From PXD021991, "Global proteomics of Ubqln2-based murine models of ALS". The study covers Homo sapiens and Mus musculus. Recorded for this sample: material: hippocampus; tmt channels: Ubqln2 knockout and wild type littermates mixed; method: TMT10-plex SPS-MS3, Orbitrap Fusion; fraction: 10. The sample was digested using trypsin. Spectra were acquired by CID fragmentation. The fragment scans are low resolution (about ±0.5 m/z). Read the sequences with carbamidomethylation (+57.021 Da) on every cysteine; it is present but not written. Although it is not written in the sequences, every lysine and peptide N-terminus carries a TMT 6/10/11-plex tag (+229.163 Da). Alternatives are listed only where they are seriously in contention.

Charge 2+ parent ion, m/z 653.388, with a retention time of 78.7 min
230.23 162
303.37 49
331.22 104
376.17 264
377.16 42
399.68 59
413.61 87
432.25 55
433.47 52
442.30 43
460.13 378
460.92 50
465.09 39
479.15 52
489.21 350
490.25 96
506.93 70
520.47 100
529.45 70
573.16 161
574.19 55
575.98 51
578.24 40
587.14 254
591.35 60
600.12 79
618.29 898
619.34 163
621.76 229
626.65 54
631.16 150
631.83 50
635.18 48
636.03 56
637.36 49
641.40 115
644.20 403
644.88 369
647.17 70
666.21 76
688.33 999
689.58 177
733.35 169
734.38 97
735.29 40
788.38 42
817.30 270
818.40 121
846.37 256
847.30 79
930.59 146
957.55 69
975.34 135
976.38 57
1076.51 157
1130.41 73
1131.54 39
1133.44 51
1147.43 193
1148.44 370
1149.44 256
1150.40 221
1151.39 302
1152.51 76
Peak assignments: 688.33 -> b4, 618.29 -> y3, 644.20 -> precursor-18^2, 460.13 -> b2, 489.21 -> y2, 817.30 -> b5, 376.17 -> y1, 846.37 -> y5, 733.35 -> y4, 619.34 -> y3 13C, 573.16 -> b3, 975.34 -> y6, 818.40 -> b5 13C, 331.22 -> b1, 734.38 -> y4 13C, 490.25 -> y2 13C, 847.30 -> y5 13C, 957.55 -> y6-18, 976.38 -> y6 13C, 432.25 -> a2, 574.19 -> b3 13C, 377.16 -> y1 13C
Candidate: TELDELK (99%)
PTMs: only the fixed ones; Molecular formula: C52[13C]8H102N10[15N]2O19; Calculated mass: 1304.7593 Da; Share of listed intensity explained: 52%; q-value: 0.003; From protein: Huntingtin-interacting protein 1 (Hip1, Q8VD75); Protein's organism: Mus musculus